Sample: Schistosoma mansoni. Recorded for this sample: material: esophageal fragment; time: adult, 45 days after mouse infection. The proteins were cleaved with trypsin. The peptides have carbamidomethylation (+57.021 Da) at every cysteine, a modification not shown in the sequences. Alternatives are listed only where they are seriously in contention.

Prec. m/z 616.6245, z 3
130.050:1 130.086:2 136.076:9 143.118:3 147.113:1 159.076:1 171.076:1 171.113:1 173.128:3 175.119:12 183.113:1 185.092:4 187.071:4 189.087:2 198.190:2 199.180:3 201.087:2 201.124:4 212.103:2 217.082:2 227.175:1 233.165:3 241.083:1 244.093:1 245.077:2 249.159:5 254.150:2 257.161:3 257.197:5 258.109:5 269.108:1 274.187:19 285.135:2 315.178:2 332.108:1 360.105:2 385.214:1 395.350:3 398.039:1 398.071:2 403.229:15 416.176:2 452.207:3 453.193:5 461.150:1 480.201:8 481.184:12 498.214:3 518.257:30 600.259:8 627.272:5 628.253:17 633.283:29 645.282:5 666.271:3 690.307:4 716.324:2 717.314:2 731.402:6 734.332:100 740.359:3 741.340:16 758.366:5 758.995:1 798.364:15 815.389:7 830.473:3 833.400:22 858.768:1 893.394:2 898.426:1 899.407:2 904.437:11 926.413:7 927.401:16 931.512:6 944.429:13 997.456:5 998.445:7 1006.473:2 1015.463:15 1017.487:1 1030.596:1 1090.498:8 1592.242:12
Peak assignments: 175.12 y1 +R, 274.19 y2 +V, 403.23 y3 +E, 518.26 y4 +D, 633.28 y5 +D, 734.33 y6 +T, 833.40 y7 +V, 904.44 y8 +A, 1090.50 y10 +GE, 498.21 b4, 645.28 b5 +F, 758.37 b6 +L, 815.39 b7 +G, 944.43 b8 +E, 1015.46 b9 +A, 257.16 y2-NH3, 716.32 y6-H2O, 212.10 b2-H2O, 480.20 b4-H2O, 481.18 b4-NH3, 627.27 b5-H2O, 628.25 b5-NH3, 740.36 b6-H2O, 741.34 b6-NH3, 798.36 b7-NH3, 926.41 b8-H2O, 927.40 b8-NH3, 997.46 b9-H2O, 998.45 b9-NH3, 143.12 LG-CO internal, 159.08 GE-CO internal, 171.11 LG internal, 173.13 VT-CO internal, 183.11 VT-H2O internal, 187.07 GE internal, 189.09 TD-CO internal, 201.09 EA internal, 201.12 VT internal, 217.08 TD internal, 245.08 DE internal, 258.11 GEA internal, 269.11 MH internal, 285.14 HF internal, 332.11 TDD internal, 360.11 DDE internal, 416.18 MHF internal, 461.15 TDDE internal
Candidates:
#1 QTMHFLGEAVTDDEVR, 0.99
Elemental formula: C78H122N22O28S
Intensity explained: 80%
Bond coverage: 12 of 15
Species: Schistosoma mansoni
Observed mass: 1846.852 Da
Stretches of unproven order: Q1-H4